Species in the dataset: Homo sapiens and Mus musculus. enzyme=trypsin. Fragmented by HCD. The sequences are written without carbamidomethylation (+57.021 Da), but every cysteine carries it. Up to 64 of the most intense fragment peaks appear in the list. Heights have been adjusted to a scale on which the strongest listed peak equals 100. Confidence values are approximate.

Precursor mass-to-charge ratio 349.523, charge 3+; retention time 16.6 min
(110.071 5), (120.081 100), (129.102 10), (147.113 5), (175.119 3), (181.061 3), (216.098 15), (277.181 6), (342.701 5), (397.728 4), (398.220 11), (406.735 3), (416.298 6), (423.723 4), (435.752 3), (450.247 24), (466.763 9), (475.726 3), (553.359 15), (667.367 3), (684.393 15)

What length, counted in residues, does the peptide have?
8 amino acid residues.

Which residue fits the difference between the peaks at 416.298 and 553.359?
A difference of 137.061 is observed; it matches histidine (H), residue mass 137.059.

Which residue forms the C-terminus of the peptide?
Lysine, symbol K.

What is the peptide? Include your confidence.
1. FSQMHLRK	99%

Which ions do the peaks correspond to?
[(110.071, "Imm-H"), (120.081, "Imm-F"), (129.102, "y1-H2O"), (147.113, "y1"), (216.098, "int SQ"), (277.181, "y4 2+"), (342.701, "y5 2+"), (398.220, "y6-NH3 2+"), (406.735, "y6 2+"), (416.298, "y3"), (450.247, "y7 2+"), (553.359, "y4"), (667.367, "y5-NH3"), (684.393, "y5")]

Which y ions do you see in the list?
y1, y3, y4, y5, y6 and y7.

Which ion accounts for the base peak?
The peak at m/z 120.081 is the ion Imm-F, which here means the immonium ion of phenylalanine.

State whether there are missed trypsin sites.
1 skipped, after R7.